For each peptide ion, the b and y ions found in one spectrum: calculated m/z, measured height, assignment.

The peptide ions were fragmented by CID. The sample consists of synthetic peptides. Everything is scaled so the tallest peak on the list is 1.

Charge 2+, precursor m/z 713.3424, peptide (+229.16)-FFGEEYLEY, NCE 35
311.1237 : 0.167 <y2>, 377.2386 : 0.111 <b1>, 424.2078 : 0.111 <y3>, 581.3285 : 0.111 <b3>,
587.2712 : 0.111 <y4>, 839.4137 : 0.500 <b5>, 1002.4770 : 1.000 <b6>, 1115.5610 : 0.944 <b7>,
1244.6036 : 0.333 <b8>

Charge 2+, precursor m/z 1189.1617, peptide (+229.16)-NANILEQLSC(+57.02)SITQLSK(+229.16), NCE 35
344.2131 : 0.053 <b1>, 376.2757 : 0.092 <y1>, 415.2502 : 0.079 <b2>, 463.3078 : 0.237 <y2>,
529.2932 : 0.447 <b3>, 576.3918 : 0.224 <y3>, 642.3773 : 0.487 <b4>, 704.4504 : 0.171 <y4>,
755.4613 : 0.329 <b5>, 805.4981 : 0.540 <y5>, 868.4767 : 0.026 <y13^2>, 884.5039 : 0.474 <b6>,
918.5822 : 0.092 <y6>, 925.0187 : 0.039 <y14^2>, 1005.6142 : 0.105 <y7>, 1012.5625 : 0.540 <b7>,
1125.6465 : 1.000 <b8>, 1165.6448 : 0.250 <y8>, 1212.6786 : 0.092 <b9>, 1252.6769 : 0.382 <y9>,
1365.7609 : 0.395 <y10>, 1372.7092 : 0.079 <b10>, 1459.7412 : 0.118 <b11>, 1493.8195 : 0.447 <y11>,
1572.8253 : 0.053 <b12>, 1622.8621 : 0.540 <y12>, 1673.8730 : 0.026 <b13>, 1735.9462 : 0.368 <y13>,
1849.0303 : 0.039 <y14>, 1915.0156 : 0.158 <b15>, 1963.0731 : 0.066 <y15>

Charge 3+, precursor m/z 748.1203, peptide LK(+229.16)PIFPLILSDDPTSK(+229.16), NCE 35
284.7047 : 0.020 <b3^2>, 331.2077 : 0.143 <y4^2>, 341.2467 : 0.020 <b4^2>, 376.2757 : 0.755 <y1>,
388.7212 : 0.041 <y5^2>, 414.7809 : 0.082 <b5^2>, 446.2347 : 0.041 <y6^2>, 463.3078 : 0.102 <y2>,
471.3492 : 0.265 <b2>, 489.7507 : 0.469 <y7^2>, 519.8493 : 0.122 <b7^2>, 546.2927 : 0.143 <y8^2>,
564.3555 : 0.102 <y3>, 568.4020 : 0.061 <b3>, 576.3913 : 0.735 <b8^2>, 602.8348 : 0.102 <y9^2>,
632.9333 : 0.796 <b9^2>, 659.3768 : 0.102 <y10^2>, 661.4082 : 0.735 <y4>, 676.4493 : 0.612 <b10^2>,
681.4861 : 0.306 <b4>, 707.9032 : 0.265 <y11^2>, 733.9628 : 1.000 <b11^2>, 776.4351 : 0.245 <y5>,
781.4374 : 0.122 <y12^2>, 791.4763 : 0.816 <b12^2>, 828.5545 : 0.184 <b5>, 837.9794 : 0.061 <y13^2>,
840.0027 : 0.082 <b13^2>, 886.5058 : 0.122 <y14^2>, 890.5266 : 0.122 <b14^2>, 891.4621 : 0.551 <y6>,
925.6072 : 0.102 <b6>, 934.0425 : 0.490 <b15^2>, 978.4941 : 0.408 <y7>, 1038.6913 : 0.061 <b7>,
1091.5781 : 0.224 <y8>, 1151.7754 : 0.082 <b8>, 1204.6622 : 0.041 <y9>, 1264.8594 : 0.061 <b9>,
1414.7991 : 0.020 <y11>, 1581.9453 : 0.061 <b12>

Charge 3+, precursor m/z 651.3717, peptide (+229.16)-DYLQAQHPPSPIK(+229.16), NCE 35
293.7099 : 0.060 <y3^2>, 337.2259 : 0.030 <y4^2>, 345.1971 : 0.010 <b1>, 376.2757 : 0.080 <y1>,
385.7523 : 0.040 <y5^2>, 434.2787 : 1.000 <y6^2>, 489.3598 : 0.030 <y2>, 502.8082 : 0.050 <y7^2>,
508.2605 : 0.020 <b2>, 543.2825 : 0.220 <b7^2>, 586.4125 : 0.150 <y3>, 591.8089 : 0.100 <b8^2>,
621.3445 : 0.040 <b3>, 640.3353 : 0.010 <b9^2>, 673.4446 : 0.070 <y4>, 683.8513 : 0.040 <b10^2>,
749.4031 : 0.050 <b4>, 770.4974 : 0.190 <y5>, 788.9197 : 0.020 <b12^2>, 820.4402 : 0.050 <b5>,
867.5501 : 0.340 <y6>, 948.4988 : 0.250 <b6>, 1085.5577 : 0.250 <b7>